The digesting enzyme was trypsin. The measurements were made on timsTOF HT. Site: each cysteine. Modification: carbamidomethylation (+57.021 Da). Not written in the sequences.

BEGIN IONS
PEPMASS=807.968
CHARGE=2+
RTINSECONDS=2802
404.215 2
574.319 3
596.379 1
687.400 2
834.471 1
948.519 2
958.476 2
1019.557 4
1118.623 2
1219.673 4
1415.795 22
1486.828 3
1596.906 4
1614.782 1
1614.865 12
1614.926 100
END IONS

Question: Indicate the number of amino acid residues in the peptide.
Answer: The peptide is 16 residues long.

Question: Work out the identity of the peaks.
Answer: 404.215 y4, 574.319 y6, 687.400 y7, 834.471 y8, 948.519 y9, 1019.557 y10, 1118.623 y11, 1219.673 y12, 1415.795 y14, 1486.828 y15, 596.379 b6, 1614.926 precursor

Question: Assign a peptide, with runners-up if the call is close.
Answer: KAPVTVANFIGLAEGK (0.99)